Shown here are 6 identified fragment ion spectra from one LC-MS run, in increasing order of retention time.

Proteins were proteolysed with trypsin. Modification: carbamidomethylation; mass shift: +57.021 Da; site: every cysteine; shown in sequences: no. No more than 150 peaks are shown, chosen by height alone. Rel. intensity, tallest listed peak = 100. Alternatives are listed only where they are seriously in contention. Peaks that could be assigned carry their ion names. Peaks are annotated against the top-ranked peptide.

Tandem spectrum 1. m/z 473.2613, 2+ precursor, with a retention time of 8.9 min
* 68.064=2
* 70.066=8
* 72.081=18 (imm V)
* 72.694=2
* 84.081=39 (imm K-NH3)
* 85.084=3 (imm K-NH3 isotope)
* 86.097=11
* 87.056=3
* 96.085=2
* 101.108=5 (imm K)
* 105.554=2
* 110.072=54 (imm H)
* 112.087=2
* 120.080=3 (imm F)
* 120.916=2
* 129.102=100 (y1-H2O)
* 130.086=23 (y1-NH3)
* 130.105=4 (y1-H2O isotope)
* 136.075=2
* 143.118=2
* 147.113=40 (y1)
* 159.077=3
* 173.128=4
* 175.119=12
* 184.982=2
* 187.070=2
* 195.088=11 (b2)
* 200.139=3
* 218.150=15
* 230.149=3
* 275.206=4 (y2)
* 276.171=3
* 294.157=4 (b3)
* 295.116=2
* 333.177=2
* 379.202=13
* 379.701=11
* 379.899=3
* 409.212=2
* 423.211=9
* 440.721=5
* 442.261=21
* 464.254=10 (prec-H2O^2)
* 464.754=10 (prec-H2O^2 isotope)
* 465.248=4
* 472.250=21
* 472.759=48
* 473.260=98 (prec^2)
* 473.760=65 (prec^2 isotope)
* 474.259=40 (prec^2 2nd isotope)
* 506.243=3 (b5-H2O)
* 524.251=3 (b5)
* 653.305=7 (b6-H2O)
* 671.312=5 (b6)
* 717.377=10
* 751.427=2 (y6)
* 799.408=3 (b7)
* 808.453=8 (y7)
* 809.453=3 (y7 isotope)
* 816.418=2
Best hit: HGVETFKK
Estimated confidence: secure
PTMs: none; Molecular formula: C43H68N12O12; Matched intensity: 70%; Residues the ladder does not order: E4-T5

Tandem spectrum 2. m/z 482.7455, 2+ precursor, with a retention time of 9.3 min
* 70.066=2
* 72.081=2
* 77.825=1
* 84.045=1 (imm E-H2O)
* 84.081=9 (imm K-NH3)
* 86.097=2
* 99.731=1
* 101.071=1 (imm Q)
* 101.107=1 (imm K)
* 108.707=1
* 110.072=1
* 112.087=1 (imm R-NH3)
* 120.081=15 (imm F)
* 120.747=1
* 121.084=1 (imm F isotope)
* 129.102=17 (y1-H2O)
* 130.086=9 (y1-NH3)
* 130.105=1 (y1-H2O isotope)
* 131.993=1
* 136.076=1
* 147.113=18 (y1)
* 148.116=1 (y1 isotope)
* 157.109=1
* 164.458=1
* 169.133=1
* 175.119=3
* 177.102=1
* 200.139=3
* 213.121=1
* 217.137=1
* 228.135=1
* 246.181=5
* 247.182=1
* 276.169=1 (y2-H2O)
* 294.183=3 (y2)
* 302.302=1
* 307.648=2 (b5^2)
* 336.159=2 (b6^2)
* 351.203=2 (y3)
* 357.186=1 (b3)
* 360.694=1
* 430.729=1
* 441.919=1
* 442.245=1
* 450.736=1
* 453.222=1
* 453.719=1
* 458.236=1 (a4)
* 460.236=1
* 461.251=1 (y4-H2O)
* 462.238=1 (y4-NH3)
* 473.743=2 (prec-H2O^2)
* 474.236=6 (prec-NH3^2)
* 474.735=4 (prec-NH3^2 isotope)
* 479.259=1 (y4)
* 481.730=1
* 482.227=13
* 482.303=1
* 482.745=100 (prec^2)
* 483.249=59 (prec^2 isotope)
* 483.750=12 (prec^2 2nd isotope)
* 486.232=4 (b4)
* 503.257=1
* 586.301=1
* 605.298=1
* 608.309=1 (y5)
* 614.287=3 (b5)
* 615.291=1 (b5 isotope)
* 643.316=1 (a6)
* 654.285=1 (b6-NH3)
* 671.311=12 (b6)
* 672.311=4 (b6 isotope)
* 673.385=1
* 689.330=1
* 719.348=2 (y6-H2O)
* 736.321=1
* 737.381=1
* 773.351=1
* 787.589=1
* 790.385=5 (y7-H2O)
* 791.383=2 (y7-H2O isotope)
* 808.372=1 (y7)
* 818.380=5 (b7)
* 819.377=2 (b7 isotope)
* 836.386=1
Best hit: RAEEQGFK
Estimated confidence: secure
PTMs: none; Molecular formula: C41H65N13O14; Matched intensity: 86%; Residues the ladder does not order: A2-E3

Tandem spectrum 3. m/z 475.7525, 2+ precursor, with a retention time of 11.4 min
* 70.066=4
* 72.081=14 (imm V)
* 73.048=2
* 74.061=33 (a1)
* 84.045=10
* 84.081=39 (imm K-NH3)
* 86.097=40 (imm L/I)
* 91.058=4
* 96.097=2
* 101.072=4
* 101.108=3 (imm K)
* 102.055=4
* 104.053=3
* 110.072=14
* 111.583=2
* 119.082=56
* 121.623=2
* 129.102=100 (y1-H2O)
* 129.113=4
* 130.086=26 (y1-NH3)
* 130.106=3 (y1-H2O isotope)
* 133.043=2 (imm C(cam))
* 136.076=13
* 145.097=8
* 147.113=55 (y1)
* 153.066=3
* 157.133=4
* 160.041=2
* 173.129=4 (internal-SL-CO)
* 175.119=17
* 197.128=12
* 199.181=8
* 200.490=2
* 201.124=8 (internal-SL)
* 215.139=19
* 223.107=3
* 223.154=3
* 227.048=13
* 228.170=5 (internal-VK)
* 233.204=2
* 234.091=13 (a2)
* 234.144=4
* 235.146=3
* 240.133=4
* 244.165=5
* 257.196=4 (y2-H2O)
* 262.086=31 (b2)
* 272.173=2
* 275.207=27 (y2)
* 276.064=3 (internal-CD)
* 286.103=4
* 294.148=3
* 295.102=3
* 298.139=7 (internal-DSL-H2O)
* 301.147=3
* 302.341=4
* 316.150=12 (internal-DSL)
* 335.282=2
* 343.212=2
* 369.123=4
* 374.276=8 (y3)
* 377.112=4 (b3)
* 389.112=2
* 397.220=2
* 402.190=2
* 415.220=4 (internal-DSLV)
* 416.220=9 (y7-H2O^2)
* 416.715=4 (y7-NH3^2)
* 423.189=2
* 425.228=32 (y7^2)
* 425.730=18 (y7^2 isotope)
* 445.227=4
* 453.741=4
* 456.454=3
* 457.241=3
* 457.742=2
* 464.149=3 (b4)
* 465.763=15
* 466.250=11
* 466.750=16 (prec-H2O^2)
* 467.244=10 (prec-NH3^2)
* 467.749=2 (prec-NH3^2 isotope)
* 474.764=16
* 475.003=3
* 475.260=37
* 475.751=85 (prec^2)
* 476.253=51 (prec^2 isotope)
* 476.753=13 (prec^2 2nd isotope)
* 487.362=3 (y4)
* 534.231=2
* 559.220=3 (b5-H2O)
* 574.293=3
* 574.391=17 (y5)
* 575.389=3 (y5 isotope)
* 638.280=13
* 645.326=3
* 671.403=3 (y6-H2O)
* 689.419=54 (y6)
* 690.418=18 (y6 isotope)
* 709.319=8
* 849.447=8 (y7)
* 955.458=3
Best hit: TCDSLVKK
Estimated confidence: secure
PTMs: only the fixed ones; Molecular formula: C39H71N11O14S; Matched intensity: 66%; Residues the ladder does not order: none

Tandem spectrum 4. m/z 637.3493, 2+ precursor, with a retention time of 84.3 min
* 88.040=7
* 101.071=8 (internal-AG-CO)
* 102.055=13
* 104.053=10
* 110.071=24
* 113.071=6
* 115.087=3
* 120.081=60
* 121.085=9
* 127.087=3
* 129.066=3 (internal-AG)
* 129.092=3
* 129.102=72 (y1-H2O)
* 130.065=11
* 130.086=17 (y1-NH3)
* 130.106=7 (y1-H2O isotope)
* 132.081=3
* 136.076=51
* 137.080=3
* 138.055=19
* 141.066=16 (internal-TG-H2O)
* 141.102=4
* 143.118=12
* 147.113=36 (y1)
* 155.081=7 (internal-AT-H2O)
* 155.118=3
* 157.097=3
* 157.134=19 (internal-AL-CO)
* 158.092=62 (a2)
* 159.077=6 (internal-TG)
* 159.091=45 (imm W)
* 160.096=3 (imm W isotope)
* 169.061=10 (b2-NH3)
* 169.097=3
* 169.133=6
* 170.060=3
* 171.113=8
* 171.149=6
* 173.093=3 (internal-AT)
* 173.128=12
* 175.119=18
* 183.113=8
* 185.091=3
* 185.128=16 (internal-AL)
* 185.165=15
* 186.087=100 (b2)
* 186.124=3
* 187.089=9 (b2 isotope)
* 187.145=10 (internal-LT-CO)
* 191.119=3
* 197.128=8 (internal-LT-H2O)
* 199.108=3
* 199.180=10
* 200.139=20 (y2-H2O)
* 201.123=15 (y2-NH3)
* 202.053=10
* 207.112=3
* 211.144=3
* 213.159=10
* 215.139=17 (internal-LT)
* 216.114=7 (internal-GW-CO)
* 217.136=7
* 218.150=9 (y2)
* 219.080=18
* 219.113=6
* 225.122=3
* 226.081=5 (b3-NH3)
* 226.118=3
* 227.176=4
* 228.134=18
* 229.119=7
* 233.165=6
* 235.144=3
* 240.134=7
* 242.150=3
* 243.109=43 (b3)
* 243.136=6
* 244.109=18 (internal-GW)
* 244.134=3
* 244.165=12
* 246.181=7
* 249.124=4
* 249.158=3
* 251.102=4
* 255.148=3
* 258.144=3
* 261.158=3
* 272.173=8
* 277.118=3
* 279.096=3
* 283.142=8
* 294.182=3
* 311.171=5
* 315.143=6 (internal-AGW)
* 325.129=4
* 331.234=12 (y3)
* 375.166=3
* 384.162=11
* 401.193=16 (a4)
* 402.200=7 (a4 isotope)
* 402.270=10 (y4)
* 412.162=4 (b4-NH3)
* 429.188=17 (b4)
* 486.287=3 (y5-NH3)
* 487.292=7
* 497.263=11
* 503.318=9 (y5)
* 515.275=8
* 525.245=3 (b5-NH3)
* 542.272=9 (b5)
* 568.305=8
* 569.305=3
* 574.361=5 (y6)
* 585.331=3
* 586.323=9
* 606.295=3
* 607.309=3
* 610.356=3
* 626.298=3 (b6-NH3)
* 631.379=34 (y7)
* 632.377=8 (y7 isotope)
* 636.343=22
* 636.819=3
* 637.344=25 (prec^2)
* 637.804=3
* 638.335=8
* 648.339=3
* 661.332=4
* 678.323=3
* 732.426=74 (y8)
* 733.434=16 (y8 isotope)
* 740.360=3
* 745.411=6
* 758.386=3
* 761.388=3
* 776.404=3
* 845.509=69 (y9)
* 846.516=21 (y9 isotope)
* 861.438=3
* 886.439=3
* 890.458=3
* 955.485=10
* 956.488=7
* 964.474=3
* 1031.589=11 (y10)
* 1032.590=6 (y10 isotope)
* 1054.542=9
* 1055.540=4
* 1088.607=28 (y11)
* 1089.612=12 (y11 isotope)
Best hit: NAGWLTGATALAK
Estimated confidence: secure
PTMs: none; Molecular formula: C57H92N16O17; Matched intensity: 58%; Residues the ladder does not order: N1-A2

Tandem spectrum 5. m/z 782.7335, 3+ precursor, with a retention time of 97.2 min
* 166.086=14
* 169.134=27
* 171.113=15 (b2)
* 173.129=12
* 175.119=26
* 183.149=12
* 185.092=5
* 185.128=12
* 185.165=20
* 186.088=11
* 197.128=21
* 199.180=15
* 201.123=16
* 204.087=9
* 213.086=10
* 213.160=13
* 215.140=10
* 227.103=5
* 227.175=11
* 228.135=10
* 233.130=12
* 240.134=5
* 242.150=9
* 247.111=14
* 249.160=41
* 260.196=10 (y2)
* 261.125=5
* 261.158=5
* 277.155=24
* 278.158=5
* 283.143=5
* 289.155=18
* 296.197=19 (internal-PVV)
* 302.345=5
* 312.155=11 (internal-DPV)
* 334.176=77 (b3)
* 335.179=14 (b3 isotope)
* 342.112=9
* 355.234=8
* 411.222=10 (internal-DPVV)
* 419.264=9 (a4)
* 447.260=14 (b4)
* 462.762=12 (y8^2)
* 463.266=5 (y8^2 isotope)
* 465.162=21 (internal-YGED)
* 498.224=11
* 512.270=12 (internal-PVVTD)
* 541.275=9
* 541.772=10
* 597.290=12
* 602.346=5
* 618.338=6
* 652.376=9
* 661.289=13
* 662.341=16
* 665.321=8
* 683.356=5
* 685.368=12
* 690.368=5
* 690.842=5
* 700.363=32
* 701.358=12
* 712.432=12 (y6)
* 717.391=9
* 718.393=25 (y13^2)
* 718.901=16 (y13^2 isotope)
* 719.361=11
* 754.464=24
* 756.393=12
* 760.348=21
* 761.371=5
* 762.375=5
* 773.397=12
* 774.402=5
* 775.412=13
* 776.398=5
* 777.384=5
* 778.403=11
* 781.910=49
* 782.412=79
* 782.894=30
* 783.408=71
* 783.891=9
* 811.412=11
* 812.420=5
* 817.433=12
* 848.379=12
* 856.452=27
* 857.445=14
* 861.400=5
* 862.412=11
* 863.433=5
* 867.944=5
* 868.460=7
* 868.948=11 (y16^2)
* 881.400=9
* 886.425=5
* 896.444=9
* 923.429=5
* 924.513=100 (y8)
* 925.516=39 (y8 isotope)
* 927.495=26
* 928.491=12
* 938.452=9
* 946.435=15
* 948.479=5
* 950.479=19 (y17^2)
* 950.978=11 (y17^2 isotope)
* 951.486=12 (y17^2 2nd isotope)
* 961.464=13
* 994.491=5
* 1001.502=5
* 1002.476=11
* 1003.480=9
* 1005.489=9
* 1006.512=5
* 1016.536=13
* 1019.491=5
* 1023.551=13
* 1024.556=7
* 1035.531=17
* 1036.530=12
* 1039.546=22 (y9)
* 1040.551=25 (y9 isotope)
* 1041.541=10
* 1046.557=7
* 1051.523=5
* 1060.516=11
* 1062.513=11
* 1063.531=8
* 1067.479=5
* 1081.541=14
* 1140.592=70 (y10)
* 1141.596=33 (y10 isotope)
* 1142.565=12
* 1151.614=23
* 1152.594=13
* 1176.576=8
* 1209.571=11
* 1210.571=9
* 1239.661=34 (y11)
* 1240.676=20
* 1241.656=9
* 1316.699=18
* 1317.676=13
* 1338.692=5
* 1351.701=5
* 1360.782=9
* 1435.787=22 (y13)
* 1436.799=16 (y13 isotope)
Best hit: GLYIYGEDPVVTDPDTTHIIK
Estimated confidence: secure
PTMs: none; Molecular formula: C107H164N24O35; Matched intensity: 31%; Residues the ladder does not order: G1-L2, G6-D8, P9-V10, P14-D15, T16-I19, I20-K21

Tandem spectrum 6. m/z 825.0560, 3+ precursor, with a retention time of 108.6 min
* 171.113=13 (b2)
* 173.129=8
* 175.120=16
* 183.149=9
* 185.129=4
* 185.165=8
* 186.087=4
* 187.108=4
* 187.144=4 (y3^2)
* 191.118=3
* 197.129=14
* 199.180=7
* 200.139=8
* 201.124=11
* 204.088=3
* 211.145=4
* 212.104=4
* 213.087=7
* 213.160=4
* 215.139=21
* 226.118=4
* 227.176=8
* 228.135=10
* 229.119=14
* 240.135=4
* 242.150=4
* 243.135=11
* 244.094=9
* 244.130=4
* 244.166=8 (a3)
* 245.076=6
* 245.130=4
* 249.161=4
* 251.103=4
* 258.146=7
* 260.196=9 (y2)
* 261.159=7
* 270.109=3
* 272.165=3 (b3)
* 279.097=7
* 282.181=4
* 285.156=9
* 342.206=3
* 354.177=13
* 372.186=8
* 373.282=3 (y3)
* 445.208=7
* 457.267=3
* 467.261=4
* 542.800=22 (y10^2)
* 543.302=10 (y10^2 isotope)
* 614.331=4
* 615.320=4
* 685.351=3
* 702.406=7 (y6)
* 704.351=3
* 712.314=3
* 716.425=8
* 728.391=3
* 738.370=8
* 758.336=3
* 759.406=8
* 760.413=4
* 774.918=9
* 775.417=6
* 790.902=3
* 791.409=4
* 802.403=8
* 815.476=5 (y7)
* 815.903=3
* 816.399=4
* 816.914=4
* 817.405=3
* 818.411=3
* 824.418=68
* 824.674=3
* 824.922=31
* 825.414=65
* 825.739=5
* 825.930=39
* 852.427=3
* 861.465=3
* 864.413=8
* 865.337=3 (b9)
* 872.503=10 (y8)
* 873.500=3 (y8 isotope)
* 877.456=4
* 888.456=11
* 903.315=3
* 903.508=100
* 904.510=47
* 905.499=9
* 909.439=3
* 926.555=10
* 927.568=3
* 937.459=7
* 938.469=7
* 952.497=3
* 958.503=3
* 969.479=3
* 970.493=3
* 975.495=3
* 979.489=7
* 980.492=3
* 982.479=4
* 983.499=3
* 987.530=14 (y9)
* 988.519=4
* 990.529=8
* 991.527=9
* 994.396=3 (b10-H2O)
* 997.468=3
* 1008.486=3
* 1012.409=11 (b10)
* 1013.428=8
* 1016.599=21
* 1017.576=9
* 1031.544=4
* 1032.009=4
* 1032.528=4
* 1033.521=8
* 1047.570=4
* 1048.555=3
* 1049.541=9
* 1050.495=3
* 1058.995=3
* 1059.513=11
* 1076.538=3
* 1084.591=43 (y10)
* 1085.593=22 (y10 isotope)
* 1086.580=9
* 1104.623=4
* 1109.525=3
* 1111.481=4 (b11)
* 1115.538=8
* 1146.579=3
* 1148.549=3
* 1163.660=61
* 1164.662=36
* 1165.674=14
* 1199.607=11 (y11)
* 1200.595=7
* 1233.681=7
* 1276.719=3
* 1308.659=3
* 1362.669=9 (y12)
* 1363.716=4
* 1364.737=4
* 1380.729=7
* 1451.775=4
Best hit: AVTCSDSSGFVYDPDGIDVDLLK
Estimated confidence: secure
PTMs: only the fixed ones; Molecular formula: C107H165N25O40S; Matched intensity: 16%; Residues the ladder does not order: A1-V2, C4-G9, D18-D20, L22-K23